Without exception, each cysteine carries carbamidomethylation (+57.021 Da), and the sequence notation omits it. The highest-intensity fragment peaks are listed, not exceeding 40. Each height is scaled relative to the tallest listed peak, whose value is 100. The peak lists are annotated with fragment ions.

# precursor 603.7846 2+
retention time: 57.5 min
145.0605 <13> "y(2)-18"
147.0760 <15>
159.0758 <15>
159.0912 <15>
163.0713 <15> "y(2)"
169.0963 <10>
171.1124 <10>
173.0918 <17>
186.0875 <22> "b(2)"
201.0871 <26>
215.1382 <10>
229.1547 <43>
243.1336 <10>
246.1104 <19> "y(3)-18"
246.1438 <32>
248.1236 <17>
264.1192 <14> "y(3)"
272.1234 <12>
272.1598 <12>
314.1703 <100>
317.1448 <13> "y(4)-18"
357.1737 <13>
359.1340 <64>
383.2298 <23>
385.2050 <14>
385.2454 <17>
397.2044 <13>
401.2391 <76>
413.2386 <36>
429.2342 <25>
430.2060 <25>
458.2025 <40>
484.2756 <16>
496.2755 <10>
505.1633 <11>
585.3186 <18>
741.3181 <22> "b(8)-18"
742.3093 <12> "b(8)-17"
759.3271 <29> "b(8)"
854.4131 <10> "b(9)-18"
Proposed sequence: NADGSVNTIATGS
Reliability: very likely, 90%
Mods: none | Molecular formula: C47H79N15O22 | Calculated mass: 1205.5524 Da | Mass error: +1.9 ppm | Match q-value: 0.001 | Protein: Gram-positive cocci surface proteins LPxTG domain-containing protein (APY09_05295, A0A0V8RS71) | Organism: Schaalia odontolytica | Measured neutral mass: 1205.555 Da | Peptide ends: one end was not made by the enzyme | Order not fixed by the main ion series: N1-A2, D3-T8, I9-A10, G12-S13

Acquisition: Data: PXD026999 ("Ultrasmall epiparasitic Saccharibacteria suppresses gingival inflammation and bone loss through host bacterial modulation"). Sample species: Schaalia odontolytica. Sample conditions: material: cell wall; medium: brain heart infusion (BHI) broth; time: 24 h growth; extract: mutanolysin-released cell wall proteins. The protease used was trypsin. Instrument | Orbitrap Fusion.